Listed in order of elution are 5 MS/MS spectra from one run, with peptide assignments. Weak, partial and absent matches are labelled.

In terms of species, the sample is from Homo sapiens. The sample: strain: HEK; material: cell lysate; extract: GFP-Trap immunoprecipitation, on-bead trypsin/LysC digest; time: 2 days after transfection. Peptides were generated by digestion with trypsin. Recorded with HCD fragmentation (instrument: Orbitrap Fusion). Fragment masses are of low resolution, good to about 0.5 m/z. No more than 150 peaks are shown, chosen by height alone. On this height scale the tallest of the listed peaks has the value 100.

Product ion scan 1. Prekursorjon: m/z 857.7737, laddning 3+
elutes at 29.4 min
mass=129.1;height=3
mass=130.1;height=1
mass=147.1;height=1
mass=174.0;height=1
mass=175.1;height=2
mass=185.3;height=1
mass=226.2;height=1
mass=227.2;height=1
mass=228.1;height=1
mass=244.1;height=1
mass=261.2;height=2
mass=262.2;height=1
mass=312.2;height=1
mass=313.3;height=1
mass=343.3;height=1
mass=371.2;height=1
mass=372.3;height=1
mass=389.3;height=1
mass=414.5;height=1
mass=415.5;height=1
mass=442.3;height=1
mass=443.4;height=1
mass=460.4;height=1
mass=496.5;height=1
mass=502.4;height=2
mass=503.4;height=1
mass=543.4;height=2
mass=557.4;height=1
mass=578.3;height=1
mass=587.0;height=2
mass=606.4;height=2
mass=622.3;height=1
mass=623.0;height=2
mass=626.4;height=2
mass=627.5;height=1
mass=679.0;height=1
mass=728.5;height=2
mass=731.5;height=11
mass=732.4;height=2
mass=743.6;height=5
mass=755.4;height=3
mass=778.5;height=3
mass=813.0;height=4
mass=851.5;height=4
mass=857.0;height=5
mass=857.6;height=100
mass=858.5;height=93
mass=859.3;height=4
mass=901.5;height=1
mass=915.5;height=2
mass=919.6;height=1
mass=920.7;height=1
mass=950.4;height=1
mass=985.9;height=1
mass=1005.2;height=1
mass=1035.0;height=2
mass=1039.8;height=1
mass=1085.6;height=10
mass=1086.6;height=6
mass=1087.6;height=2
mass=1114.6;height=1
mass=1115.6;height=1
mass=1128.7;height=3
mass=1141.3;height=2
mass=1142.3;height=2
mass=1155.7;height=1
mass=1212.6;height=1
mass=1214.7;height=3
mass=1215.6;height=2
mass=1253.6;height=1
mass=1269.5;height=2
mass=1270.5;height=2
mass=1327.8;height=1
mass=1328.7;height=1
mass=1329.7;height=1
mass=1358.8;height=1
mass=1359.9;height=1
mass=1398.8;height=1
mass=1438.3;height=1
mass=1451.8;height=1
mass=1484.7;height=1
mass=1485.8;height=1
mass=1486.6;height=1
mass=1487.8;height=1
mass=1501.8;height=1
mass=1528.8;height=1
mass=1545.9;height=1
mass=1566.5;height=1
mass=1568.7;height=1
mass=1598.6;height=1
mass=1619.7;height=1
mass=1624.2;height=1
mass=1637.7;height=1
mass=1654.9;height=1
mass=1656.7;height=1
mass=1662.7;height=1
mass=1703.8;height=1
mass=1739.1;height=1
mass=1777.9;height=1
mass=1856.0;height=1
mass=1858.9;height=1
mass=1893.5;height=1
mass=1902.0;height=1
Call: TGRESSLPSKEALEPSGENVIQNK as its M+1 isotope
Probability: 0.99
Alternatives: none found
Peak identities:
* 129.1 = y(1)-H2O
* 147.1 = y(1)
* 244.1 = y(2)-NH3
* 261.2 = y(2)
* 371.2 = y(3)-H2O
* 389.3 = y(3)
* 502.4 = y(4)
* 503.4 = y(4) 13C
* 543.4 = y(10)++
* 557.4 = b(16)+++
* 587.0 = b(11)++
* 622.3 = b(12)++
* 679.0 = b(13)++
* 728.5 = b(21)+++
* 731.5 = b(7)
* 732.4 = b(7) 13C
* 743.6 = b(14)++
* 755.4 = y(14)-H2O++
* 851.5 = p-H2O+++
* 901.5 = y(8)
* 915.5 = b(9)
* 919.6 = b(18)-H2O++
* 920.7 = y(17)++
* 985.9 = b(19)++
* 1035.0 = b(20)++
* 1085.6 = y(10)
* 1086.6 = y(10) 13C
* 1128.7 = y(21)++
* 1212.6 = b(23)++
* 1214.7 = y(11)
* 1215.6 = y(11) 13C
* 1327.8 = y(12)
* 1398.8 = y(13)
* 1485.8 = b(14)
* 1486.6 = b(14) 13C
* 1856.0 = b(18)

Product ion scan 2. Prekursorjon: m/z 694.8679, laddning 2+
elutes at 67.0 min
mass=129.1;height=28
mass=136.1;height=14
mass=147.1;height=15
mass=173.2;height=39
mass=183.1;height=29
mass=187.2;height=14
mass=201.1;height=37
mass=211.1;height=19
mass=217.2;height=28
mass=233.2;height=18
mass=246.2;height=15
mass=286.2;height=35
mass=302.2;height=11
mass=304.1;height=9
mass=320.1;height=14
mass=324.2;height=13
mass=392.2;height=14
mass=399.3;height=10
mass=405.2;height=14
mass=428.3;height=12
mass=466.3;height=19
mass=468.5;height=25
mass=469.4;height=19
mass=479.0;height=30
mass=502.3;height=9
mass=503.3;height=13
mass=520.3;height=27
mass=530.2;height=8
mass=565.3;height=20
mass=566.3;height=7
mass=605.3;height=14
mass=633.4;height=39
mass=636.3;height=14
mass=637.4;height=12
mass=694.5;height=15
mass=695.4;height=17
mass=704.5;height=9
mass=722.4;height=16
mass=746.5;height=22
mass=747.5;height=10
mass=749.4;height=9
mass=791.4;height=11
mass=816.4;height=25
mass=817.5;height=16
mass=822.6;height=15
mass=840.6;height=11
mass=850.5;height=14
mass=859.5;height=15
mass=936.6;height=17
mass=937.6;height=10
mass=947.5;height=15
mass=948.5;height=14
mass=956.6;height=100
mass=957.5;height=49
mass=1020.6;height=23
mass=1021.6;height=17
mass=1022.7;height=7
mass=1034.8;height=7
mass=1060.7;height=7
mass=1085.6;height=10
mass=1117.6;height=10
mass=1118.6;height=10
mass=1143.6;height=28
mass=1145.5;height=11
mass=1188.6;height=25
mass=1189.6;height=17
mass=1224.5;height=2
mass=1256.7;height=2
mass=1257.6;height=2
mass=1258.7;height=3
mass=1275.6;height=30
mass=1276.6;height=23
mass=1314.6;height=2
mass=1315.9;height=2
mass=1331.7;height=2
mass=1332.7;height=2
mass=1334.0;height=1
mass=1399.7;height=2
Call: ISCEPLIIQMNK
Probability: 0.90
Alternatives: none found
Peak identities:
* 129.1 = y(1)-H2O
* 147.1 = y(1)
* 173.2 = a(2)
* 183.1 = b(2)-H2O
* 201.1 = b(2)
* 286.2 = b(3)-H2O
* 304.1 = b(3)
* 392.2 = y(3)
* 405.2 = a(4)
* 479.0 = y(8)++
* 502.3 = a(5) or y(4)-H2O
* 503.3 = y(4)-NH3
* 520.3 = y(4)
* 530.2 = b(5)
* 633.4 = y(5)
* 746.5 = y(6)
* 747.5 = y(6) 13C
* 859.5 = y(7)
* 956.6 = y(8)
* 957.5 = y(8) 13C
* 1085.6 = y(9)
* 1188.6 = y(10)
* 1189.6 = y(10) 13C
* 1257.6 = y(11)-H2O
* 1258.7 = y(11)-NH3
* 1275.6 = y(11)
* 1276.6 = y(11) 13C

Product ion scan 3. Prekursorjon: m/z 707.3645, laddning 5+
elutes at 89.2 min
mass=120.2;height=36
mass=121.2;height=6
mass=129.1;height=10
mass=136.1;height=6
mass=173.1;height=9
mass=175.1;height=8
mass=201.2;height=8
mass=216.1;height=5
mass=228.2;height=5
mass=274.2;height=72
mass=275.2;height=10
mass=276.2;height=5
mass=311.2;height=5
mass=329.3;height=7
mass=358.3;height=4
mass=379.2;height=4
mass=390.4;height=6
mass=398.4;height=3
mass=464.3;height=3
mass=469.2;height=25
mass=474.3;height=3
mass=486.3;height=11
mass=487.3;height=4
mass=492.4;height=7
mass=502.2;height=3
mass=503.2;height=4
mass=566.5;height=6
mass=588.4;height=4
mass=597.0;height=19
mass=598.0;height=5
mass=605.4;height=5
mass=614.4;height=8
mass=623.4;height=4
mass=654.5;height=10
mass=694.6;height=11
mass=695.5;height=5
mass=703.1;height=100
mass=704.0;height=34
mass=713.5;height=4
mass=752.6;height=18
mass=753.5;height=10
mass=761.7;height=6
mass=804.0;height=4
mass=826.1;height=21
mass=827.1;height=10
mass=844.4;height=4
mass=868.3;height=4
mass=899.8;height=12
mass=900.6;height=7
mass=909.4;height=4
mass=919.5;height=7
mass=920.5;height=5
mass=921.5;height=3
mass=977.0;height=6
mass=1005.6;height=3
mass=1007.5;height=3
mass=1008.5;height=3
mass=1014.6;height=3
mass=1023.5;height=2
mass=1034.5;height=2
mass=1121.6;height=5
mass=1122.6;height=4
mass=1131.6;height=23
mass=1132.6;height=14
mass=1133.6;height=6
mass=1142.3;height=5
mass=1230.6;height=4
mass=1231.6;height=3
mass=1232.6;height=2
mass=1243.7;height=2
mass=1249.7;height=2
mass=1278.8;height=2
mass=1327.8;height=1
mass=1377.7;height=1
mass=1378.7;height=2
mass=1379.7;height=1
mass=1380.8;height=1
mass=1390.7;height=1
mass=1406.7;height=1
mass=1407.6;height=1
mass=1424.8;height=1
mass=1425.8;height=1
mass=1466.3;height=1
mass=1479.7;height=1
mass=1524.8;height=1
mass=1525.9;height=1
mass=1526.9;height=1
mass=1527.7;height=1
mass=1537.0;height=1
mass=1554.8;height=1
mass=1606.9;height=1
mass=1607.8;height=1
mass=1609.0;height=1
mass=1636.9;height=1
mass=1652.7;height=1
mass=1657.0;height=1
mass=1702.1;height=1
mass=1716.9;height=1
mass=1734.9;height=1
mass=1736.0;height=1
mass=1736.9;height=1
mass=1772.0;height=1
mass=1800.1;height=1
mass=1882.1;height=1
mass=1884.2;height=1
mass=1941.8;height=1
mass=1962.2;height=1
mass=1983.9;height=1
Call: LSQYLDSSQ(deam)VKPLFQFFVPDALNDRHPDVR
Probability: 0.55
Alternatives: LSQYLDSSQVKPLFQ(deam)FFVPDALNDRHPDVR, probability 0.15; LSQYLDSSQVKPLFQFFVPDALNDRHPDVR as its M+1 isotope, probability 0.10; LSQYLDSSQVKPLFQFFVPDALN(deam)DRHPDVR, probability 0.10
Peak identities (first sequence):
* 120.2 = imm. F
* 136.1 = imm. Y
* 173.1 = a(2)
* 175.1 = y(1)
* 201.2 = b(2)
* 274.2 = y(2)
* 311.2 = b(3)-H2O
* 329.3 = b(3)
* 390.4 = y(6)++
* 464.3 = a(4)
* 469.2 = y(4)-NH3
* 474.3 = b(4)-H2O
* 486.3 = y(4)
* 487.3 = y(4) 13C
* 492.4 = b(4)
* 588.4 = b(5)-NH3
* 597.0 = y(10)++
* 623.4 = y(5)
* 654.5 = y(11)++
* 703.1 = y(12)++
* 752.6 = y(13)++
* 826.1 = y(14)++
* 899.8 = y(15)++
* 977.0 = y(25)+++
* 1005.6 = b(9)-H2O
* 1023.5 = b(9)
* 1121.6 = y(9)
* 1142.3 = y(19)++

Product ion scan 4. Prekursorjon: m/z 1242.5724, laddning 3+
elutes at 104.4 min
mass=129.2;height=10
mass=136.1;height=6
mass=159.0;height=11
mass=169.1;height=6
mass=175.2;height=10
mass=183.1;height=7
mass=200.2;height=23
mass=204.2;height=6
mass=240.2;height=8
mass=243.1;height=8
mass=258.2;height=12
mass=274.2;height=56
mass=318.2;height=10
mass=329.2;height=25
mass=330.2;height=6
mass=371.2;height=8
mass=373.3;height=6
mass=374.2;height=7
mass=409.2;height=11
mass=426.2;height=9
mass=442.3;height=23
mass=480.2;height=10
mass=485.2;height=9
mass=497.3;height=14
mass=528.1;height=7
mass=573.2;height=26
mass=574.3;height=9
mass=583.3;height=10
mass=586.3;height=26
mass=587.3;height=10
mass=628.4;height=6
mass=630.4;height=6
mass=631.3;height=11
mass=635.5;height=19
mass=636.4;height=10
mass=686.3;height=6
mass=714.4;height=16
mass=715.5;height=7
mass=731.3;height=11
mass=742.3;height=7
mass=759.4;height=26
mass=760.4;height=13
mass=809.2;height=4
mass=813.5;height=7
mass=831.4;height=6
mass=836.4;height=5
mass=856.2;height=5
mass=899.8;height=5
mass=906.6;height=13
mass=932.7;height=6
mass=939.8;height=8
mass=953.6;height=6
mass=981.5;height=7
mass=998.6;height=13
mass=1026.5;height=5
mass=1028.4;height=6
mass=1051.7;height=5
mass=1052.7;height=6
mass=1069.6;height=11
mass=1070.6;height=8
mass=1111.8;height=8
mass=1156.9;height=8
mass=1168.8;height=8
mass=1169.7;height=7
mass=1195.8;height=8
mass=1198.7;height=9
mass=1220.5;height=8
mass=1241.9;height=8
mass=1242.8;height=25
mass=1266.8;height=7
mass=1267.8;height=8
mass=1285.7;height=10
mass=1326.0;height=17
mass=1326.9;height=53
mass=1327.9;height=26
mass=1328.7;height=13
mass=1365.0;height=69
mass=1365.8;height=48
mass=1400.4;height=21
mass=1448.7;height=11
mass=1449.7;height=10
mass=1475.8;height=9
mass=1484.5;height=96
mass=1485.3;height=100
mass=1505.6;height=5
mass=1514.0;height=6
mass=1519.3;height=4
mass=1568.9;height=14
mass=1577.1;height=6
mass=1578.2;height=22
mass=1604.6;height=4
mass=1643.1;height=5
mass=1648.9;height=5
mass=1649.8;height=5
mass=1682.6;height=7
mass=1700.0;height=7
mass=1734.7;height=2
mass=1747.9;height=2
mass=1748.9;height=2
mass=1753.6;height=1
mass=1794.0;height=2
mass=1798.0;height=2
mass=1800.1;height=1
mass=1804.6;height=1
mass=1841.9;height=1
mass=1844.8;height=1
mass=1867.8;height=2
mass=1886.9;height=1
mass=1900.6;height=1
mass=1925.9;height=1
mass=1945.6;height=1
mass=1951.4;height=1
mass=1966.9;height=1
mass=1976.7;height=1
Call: AQELMWPAAPVACSCSPT[-18.0106]H[+15.9949]VTVYSEYGVDVFDVR
Probability: 0.25
Alternatives: AQELMWPAAPVACSCSP[+15.9949]T[-18.0106]HVTVYSEYGVDVFDVR, probability 0.10; AQELMWPAAP[+15.9949]VACSCSPT[-18.0106]HVTVYSEYGVDVFDVR, probability 0.05; other, probability 0.60
Same sequence; the site is what is uncertain.
Peak identities (first sequence):
* 136.1 = imm. Y
* 159.0 = imm. W
* 175.2 = y(1)
* 183.1 = b(2)-NH3
* 200.2 = b(2)
* 274.2 = y(2)
* 318.2 = y(5)++
* 329.2 = b(3)
* 442.3 = b(4)
* 573.2 = b(5)
* 574.3 = b(5) 13C
* 635.5 = y(5)
* 636.4 = y(5) 13C
* 731.3 = a(6)
* 742.3 = b(6)-NH3
* 759.4 = b(6)
* 760.4 = b(6) 13C
* 906.6 = y(8)
* 998.6 = b(9)
* 1069.6 = y(9)
* 1070.6 = y(9) 13C
* 1198.7 = y(10)
* 1266.8 = y(23)++
* 1285.7 = y(11)
* 1365.0 = y(25)++
* 1400.4 = y(26)++
* 1448.7 = y(12)
* 1449.7 = y(12) 13C
* 1484.5 = y(28)++
* 1643.1 = y(30)++
* 1648.9 = y(14)
* 1649.8 = y(14) 13C
* 1747.9 = y(15)
* 1748.9 = y(15) 13C

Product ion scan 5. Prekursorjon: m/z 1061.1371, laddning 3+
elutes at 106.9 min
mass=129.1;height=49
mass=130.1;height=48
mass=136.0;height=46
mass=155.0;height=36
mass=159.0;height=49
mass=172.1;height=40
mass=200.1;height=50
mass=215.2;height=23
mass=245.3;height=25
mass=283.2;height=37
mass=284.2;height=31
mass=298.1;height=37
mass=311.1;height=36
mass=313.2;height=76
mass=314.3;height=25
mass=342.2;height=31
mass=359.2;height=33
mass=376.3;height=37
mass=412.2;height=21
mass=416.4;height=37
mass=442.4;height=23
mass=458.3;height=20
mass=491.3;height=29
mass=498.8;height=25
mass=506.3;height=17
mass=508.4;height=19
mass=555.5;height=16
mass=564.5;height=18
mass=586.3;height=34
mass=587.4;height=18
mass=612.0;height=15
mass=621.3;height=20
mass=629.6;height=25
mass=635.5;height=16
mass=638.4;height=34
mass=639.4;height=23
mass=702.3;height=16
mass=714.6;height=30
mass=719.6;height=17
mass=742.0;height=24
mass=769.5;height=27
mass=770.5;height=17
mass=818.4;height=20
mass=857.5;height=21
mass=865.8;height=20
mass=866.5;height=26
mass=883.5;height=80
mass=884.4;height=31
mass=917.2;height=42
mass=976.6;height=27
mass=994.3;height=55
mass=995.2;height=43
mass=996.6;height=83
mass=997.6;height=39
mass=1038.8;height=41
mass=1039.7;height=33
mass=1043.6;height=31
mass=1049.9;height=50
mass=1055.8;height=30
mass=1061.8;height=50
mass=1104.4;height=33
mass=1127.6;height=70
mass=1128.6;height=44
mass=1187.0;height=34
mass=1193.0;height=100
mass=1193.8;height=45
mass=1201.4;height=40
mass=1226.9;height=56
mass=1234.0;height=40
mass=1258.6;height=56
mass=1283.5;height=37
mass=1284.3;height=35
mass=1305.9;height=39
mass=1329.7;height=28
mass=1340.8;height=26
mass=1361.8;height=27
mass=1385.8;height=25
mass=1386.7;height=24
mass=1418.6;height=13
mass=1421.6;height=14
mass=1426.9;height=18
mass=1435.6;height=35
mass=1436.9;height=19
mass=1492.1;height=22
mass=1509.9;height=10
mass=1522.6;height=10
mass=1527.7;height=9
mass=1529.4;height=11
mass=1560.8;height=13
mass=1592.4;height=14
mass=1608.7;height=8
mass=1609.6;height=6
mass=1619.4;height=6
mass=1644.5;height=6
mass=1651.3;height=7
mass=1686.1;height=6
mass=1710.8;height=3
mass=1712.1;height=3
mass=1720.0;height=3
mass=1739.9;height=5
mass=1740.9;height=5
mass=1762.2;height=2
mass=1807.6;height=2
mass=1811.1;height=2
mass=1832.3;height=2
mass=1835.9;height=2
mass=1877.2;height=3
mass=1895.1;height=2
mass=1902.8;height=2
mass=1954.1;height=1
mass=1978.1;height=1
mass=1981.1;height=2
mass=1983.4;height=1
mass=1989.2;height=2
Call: QALVNCNWSSFND[-18.0106]ETCLM[+15.9949]MINMFDKTK
Probability: 0.10
Alternatives: QALVNCNWS[-18.0106]SFNDETCLM[+15.9949]MINMFDKTK, probability 0.10; QALVNCNWSSFNDET[-18.0106]CLM[+15.9949]MINMFDKTK, probability 0.05; QALVNCNWSSFNDE[-18.0106]TCLM[+15.9949]MINMFDKTK, probability 0.05; other, probability 0.70
Same sequence; the site is what is uncertain.
Peak identities (first sequence):
* 129.1 = y(1)-H2O
* 159.0 = imm. W
* 172.1 = a(2)
* 200.1 = b(2)
* 313.2 = b(3)
* 376.3 = y(3)
* 412.2 = b(4)
* 442.4 = y(7)++
* 491.3 = y(4)
* 498.8 = y(8)++
* 508.4 = b(5)-H2O
* 564.5 = y(9)++
* 621.3 = y(5)-NH3
* 638.4 = y(5)
* 769.5 = y(6)
* 770.5 = y(6) 13C
* 883.5 = y(7)
* 884.4 = y(7) 13C
* 996.6 = y(8)
* 997.6 = y(8) 13C
* 1127.6 = y(9)
* 1128.6 = y(9) 13C
* 1385.8 = y(23)++
* 1435.6 = y(24)++
* 1492.1 = y(25)++
* 1527.7 = y(26)++